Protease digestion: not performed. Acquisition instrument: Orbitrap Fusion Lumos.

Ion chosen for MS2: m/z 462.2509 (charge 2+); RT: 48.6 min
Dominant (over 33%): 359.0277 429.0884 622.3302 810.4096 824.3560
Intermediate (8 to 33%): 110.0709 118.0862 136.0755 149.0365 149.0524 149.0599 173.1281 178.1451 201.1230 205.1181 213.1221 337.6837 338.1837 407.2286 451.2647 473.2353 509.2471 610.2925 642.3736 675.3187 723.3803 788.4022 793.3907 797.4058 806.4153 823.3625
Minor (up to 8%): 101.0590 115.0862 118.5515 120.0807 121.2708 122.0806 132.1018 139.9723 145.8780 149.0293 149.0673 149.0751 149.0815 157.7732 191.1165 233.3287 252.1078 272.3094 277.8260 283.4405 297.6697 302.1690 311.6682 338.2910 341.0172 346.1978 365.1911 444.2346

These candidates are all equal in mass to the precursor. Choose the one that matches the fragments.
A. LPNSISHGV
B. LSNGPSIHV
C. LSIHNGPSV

C

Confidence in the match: secure
Annotated peaks:
110.0709,immonium H
118.0862,y1
173.1281,a2
201.1230,b2
205.1181,y2
302.1690,y3
311.6682,b6^2
338.1837,int SIH
365.1911,int IHN
451.2647,b4
473.2353,y5
610.2925,y6
622.3302,b6
723.3803,y7
788.4022,b8-18
793.3907,y8-17
806.4153,b8
810.4096,y8